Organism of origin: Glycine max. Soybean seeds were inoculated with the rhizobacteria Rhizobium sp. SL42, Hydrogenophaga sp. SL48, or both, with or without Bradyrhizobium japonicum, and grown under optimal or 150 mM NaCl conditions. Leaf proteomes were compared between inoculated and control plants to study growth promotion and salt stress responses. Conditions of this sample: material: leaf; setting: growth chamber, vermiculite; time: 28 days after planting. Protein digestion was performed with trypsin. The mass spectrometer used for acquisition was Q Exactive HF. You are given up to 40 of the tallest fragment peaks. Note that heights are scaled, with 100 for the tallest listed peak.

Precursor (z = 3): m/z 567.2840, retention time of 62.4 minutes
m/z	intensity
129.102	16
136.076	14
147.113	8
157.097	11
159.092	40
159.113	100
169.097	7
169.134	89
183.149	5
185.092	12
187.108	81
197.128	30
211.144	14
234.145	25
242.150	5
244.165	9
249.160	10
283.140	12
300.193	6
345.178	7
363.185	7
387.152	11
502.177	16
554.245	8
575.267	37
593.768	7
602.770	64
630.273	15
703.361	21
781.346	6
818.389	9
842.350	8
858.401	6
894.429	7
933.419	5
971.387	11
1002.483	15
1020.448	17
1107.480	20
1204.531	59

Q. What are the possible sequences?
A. SVIPVPSSDDKPDESK
Posterior probability: 0.99
Alternatives: nothing close

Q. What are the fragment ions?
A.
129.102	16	y1-H2O
136.076	14	?
147.113	8	y1
157.097	11	internal PS-CO
159.092	40	?
159.113	100	a2
169.097	7	b2-H2O
169.134	89	internal PV-CO
183.149	5	internal IP-CO
185.092	12	internal PS
187.108	81	b2
197.128	30	internal PV
211.144	14	internal IP
234.145	25	y2
242.150	5	?
244.165	9	?
249.160	10	?
283.140	12	?
300.193	6	b3
345.178	7	y3-H2O
363.185	7	y3
387.152	11	internal PSSD
502.177	16	internal PSSDD
554.245	8	y10 2+
575.267	37	y5
593.768	7	y11-H2O 2+
602.770	64	y11 2+
630.273	15	internal PSSDDK
703.361	21	y6
781.346	6	?
818.389	9	y7
842.350	8	?
858.401	6	?
894.429	7	?
933.419	5	y8
971.387	11	?
1002.483	15	?
1020.448	17	y9
1107.480	20	y10
1204.531	59	y11

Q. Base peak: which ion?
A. m/z 159.113 represents a2, namely the first 2 residues (SV), charge 1+, minus CO.

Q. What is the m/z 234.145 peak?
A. At m/z 234.145 the ion is y2, which denotes the last 2 residues (SK), charge 1+.